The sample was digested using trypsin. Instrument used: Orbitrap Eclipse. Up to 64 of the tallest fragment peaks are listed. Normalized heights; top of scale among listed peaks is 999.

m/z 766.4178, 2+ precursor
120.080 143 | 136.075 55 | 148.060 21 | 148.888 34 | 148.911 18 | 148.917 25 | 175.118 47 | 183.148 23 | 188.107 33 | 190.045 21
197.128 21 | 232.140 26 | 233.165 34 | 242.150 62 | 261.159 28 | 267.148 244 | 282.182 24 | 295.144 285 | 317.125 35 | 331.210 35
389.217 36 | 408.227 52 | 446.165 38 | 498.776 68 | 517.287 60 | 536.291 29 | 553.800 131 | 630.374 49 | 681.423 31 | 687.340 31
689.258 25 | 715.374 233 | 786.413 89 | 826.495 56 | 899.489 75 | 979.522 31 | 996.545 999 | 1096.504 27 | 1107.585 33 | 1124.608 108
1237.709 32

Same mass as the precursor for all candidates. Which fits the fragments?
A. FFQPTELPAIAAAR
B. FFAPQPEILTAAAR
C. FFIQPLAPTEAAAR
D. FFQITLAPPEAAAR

C, namely FFIQPLAPTEAAAR.

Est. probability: 0.99
Peak assignments: imm. F at 120.080; y1 at 175.118; int(FI-CO) at 233.165; int(IQ) at 242.150; int(FI) at 261.159; a2 at 267.148; int(PLA) at 282.182; b2 at 295.144; int(FIQ) at 389.217; b3 at 408.227; y10²⁺ at 498.776; b4 at 536.291; y11-H2O²⁺ at 553.800; y7 at 715.374; y8 at 786.413; y9 at 899.489; y10-NH3 at 979.522; y10 at 996.545; y11-NH3 at 1107.585; y11 at 1124.608; y12 at 1237.709